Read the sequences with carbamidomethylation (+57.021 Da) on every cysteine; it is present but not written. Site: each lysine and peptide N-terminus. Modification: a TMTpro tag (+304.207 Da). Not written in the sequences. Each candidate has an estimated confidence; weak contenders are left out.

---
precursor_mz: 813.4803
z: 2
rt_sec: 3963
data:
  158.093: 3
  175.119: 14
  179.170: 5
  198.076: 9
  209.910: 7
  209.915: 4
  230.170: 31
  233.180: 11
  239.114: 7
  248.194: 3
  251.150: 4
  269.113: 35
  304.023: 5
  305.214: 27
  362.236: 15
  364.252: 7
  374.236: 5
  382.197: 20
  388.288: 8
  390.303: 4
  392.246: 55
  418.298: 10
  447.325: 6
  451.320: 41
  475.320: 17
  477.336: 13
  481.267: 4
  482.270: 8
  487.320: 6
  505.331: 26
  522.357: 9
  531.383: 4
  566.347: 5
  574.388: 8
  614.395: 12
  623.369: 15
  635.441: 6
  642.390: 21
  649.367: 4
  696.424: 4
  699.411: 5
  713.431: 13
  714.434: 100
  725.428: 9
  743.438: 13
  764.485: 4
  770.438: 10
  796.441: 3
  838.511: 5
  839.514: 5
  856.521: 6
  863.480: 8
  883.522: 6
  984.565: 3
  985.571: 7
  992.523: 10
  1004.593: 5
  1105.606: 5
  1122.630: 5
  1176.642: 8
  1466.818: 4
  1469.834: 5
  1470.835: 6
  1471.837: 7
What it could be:
1. SIHTLFGDK | likely, 70%
2. SLHTLFGDK | unlikely, 30%
Observed mass: 1624.946 Da
Explained peaks, assuming the first:
305.214 tag ion
364.252 a1+
392.246 b1+
451.320 y1+
477.336 a2+
487.320 b2-H2O+
505.331 b2+
566.347 y2+
614.395 a3+
623.369 y3+
642.390 b3+
725.428 b4-H2O+
743.438 b4+
770.438 y4+
838.511 b5-H2O+
839.514 b5-H2O+ iso1
856.521 b5+
883.522 y5+
984.565 y6+
985.571 b6-H2O+

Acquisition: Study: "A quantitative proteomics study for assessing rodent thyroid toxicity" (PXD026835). The biological source of the sample is Rattus norvegicus. Proteins were digested with trypsin. Note that the data were acquired on Q Exactive HF with HCD fragmentation.